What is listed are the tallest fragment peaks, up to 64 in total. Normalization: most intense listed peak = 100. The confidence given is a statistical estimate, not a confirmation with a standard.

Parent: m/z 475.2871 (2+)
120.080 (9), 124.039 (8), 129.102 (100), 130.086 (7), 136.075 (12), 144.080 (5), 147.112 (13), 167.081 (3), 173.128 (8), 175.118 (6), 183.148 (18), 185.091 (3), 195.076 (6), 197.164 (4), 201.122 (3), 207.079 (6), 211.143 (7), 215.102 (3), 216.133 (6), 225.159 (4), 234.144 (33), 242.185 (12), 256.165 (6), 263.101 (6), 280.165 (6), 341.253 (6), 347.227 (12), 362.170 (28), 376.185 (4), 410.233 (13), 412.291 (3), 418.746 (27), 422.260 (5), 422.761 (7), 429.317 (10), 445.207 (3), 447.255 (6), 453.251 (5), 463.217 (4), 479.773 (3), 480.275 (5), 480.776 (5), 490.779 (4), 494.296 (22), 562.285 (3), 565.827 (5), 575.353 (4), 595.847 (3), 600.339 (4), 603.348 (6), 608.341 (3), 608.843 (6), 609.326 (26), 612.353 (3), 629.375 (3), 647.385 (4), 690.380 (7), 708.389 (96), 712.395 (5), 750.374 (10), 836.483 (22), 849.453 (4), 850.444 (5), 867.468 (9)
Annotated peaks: y1 147.112, y2 234.144, y3 347.227, y4 494.296, y5 609.326, y6 708.389, y7 836.483, y7²⁺ 418.746, b2 242.185, b3 341.253, b5 603.348, y1-H2O 129.102, y1-NH3 130.086, y2-H2O 216.133, y6-H2O 690.380, y7-NH3²⁺ 410.233, b2-NH3 225.159, a5 575.353, int LS-CO 173.128, int LS 201.122, int VD 215.102, int DF 263.101, int VDF 362.170, int DFL 376.185, int DFLS 463.217, immonium F 120.080
ID: LKVDFLSK
Match probability: 99%
Mods: none
Chemical formula: C45H76N10O12
Theoretical neutral mass: 948.5644 Da
Matched intensity: 69%
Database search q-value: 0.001
Measured neutral mass: 948.560 Da
Cleavage: one end was not made by the enzyme
Stretches of unproven order: none

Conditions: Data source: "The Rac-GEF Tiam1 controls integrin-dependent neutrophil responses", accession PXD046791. Sample: Mus musculus. Recorded for this sample: material: neutrophils; treatment: fMLP; bait GST-Rac1-G15A; extract: GST-Rac1-G15A pull-down, high-pH reversed-phase fractions. Protein digestion was performed with trypsin. The spectra come from Orbitrap Fusion Lumos, and fragmentation was by HCD.